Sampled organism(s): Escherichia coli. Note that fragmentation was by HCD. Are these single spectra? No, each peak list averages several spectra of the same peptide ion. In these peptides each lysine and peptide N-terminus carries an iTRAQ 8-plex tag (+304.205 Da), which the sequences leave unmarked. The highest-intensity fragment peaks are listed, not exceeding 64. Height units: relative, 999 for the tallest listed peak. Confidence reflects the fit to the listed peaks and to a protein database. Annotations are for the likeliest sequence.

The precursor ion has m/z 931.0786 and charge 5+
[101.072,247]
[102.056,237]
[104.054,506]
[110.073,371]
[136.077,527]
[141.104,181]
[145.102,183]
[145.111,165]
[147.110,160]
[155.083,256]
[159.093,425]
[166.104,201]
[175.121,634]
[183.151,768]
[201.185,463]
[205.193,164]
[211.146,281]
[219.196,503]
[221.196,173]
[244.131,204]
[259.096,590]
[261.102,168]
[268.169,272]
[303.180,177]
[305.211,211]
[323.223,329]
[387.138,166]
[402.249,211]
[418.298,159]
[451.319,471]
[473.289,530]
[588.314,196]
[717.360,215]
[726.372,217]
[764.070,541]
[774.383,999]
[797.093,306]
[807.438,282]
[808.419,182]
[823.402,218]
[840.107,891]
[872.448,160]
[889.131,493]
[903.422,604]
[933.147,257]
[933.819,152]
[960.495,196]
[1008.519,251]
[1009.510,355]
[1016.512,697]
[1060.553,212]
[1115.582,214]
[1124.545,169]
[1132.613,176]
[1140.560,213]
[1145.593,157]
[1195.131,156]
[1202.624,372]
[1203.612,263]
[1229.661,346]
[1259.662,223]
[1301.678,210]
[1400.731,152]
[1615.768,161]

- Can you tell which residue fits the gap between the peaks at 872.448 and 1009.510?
  With a residue mass of 137.059, histidine (H) matches the gap of 137.062.

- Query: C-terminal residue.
  That is arginine (R).

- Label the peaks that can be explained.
  175.121 -> y1 +R; 303.180 -> y2 +Q; 402.249 -> y3 +V; 473.289 -> y4 +A; 588.314 -> y5 +N[Deamidated]; 717.360 -> y6 +E; 774.383 -> y7 +G; 903.422 -> y8 +E; 1016.512 -> y9 +L; 1115.582 -> y10 +V; 1202.624 -> y11 +S; 1301.678 -> y12 +V; 1400.731 -> y13 +V; 872.448 -> b5; 1009.510 -> b6 +H; 1124.545 -> b7 +D; 807.438 -> b9(2+) +GK; 1060.553 -> b13(2+); 726.372 -> b14(3+) +G; 1145.593 -> b15(2+) +L; 764.070 -> b15(3+); 1195.131 -> b16(2+) +V; 797.093 -> b16(3+); 1259.662 -> b17(2+) +E; 840.107 -> b17(3+); 889.131 -> b18(3+) +F; 155.083 -> internal-GP; 183.151 -> internal-PI-CO; 211.146 -> internal-PI; 268.169 -> internal-GPI; 101.072 -> imm. Q; 102.056 -> imm. E; 104.054 -> imm. M; 110.073 -> imm. H; 136.077 -> imm. Y; 305.211 -> whole tag; 1203.612 -> y11 M+1

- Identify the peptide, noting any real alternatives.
  GFYAEHDGKPFFDGLVEFMTSGPIVVSVLEGEN[Deamidated]AVQR
Confidence in the match: near certain, 99%

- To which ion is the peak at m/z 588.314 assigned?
  Assignment for m/z 588.314: y5, i.e. the last 5 residues (NAVQR), charge 1+.

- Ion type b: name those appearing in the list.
  b5, b6, b7, b9, b13, b14, b15, b16, b17 and b18.

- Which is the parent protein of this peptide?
  Nucleoside diphosphate kinase (ndk, P0A763), residues 49 to 85.

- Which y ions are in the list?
  y1, y2, y3, y4, y5, y6, y7, y8, y9, y10, y11, y12 and y13.